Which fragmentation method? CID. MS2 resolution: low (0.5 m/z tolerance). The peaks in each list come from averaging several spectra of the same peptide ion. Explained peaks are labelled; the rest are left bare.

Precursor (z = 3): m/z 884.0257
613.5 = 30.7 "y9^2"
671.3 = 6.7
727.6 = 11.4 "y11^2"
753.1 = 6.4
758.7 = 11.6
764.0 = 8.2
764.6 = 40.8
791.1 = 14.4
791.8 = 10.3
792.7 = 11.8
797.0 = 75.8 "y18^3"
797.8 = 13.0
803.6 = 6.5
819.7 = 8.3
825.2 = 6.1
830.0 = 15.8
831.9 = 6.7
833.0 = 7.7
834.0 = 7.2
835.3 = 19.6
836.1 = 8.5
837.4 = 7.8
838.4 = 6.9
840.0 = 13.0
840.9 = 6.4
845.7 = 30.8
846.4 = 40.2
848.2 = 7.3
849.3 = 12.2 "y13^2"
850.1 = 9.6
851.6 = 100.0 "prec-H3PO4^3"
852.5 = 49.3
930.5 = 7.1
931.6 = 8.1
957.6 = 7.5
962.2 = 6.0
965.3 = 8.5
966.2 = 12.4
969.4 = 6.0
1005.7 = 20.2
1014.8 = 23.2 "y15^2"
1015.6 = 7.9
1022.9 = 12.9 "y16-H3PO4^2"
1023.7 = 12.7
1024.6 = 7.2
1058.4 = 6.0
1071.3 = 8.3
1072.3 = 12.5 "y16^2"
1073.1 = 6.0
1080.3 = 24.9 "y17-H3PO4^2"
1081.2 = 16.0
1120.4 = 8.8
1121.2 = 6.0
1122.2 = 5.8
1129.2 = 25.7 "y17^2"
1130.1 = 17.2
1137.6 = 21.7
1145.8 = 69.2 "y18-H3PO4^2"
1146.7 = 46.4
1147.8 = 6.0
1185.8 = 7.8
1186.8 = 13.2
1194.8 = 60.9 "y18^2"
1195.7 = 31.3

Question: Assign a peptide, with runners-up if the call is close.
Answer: YVMNDS[+79.9663]YDELDHRENMYTFK (confidence 0.98)